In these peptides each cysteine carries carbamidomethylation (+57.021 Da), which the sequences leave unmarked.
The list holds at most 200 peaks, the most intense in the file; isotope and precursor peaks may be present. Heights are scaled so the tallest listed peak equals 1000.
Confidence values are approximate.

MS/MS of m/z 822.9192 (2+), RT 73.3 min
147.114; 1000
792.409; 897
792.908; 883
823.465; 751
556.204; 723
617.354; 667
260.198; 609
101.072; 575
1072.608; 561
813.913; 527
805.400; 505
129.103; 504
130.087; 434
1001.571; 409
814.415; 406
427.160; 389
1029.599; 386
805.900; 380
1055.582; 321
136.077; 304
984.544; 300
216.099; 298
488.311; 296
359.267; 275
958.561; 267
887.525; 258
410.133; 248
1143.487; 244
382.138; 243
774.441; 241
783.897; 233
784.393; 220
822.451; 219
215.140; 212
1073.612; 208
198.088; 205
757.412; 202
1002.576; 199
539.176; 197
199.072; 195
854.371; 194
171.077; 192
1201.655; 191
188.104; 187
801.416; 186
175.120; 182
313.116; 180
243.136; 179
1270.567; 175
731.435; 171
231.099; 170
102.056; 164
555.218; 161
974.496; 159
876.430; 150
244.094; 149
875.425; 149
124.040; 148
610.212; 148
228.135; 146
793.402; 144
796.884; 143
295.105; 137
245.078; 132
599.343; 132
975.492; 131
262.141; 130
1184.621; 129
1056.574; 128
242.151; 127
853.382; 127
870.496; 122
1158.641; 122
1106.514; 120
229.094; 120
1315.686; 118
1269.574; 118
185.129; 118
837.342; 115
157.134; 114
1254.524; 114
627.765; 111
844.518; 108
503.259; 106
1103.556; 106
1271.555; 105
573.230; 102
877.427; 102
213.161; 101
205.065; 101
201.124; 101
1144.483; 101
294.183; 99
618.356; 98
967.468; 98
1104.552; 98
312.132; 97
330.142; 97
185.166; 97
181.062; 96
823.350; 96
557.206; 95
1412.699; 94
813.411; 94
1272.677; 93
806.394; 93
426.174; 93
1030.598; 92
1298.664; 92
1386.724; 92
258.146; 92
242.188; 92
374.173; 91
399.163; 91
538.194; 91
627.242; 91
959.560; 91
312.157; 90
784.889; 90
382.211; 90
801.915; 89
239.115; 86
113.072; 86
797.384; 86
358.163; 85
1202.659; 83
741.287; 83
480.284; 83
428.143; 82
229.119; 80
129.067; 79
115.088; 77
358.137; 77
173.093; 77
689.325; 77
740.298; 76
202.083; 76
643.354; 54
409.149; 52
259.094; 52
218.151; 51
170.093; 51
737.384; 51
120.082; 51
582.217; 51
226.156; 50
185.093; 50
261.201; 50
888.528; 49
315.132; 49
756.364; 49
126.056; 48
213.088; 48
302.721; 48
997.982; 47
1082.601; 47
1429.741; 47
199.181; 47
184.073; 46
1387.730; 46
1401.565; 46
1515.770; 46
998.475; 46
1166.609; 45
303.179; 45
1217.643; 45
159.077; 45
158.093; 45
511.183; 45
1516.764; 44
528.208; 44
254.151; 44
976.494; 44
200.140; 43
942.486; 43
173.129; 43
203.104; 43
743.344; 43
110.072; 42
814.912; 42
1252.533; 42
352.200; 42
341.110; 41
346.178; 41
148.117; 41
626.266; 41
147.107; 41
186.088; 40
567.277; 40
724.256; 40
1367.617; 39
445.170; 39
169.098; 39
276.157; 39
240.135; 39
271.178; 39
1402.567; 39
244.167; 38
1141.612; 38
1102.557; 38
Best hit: QSNNEANLR[Deamidated]EEVLK
Confidence: 99%
Next best: nothing close
Theoretical neutral mass: 1643.8115 Da
Matched intensity: 48%
Cleavages seen: 12 of 13
Organism: Homo sapiens
Order not shown by the fragments: Q1-S2
Peak identities:
147.114: y1
556.204: b5-NH3
617.354: y5
260.198: y2
101.072: a1
1072.608: y9
813.913: parent-H2O 2+
129.103: y1-H2O
130.087: y1-NH3
1001.571: y8
814.415: parent-H2O 2+ iso1
427.160: b4-NH3
1055.582: y9-NH3
984.544: y8-NH3
216.099: b2
488.311: y4
359.267: y3
887.525: y7
774.441: y6
1073.612: y9 iso1
198.088: b2-H2O
757.412: y6-NH3
1002.576: y8 iso1
199.072: b2-NH3
854.371: b8-NH3
1201.655: y10
188.104: a2
313.116: b3-NH3
231.099: internal EE-CO
102.056: Imm-E
555.218: b5-H2O
244.094: internal NE
228.135: internal NL
599.343: y5-H2O
1184.621: y10-NH3
853.382: b8-H2O
870.496: y7-NH3
229.094: internal NN
1315.686: y11
573.230: b5
213.161: internal VL
201.124: internal EV-CO
618.356: y5 iso1
312.132: b3-H2O
330.142: b3
185.166: internal VL-CO
557.206: b5-NH3 iso1
1412.699: y12-NH3
426.174: b4-H2O
1298.664: y11-NH3
242.188: y2-H2O
627.242: b6-NH3
358.163: internal EEV
1202.659: y10 iso1
741.287: b7-NH3
229.119: internal EV
358.137: internal NNE
740.298: b7-H2O
202.083: internal SN
259.094: internal EE
261.201: y2 iso1
888.528: y7 iso1
315.132: internal NEA
1429.741: y12
184.073: internal SN-H2O
158.093: internal AN-CO
200.140: internal NL-CO
814.912: parent-H2O 2+ iso2
148.117: y1 iso1
186.088: internal AN
1367.617: b12-H2O
445.170: internal SNNE
271.178: internal LR[Deamidated]

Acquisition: The biological source of the sample is Homo sapiens. Recorded for this sample: material: saliva; clinical group: healthy; fraction: 1. Proteins were subjected to digestion with trypsin. For these spectra the fragmentation method was HCD.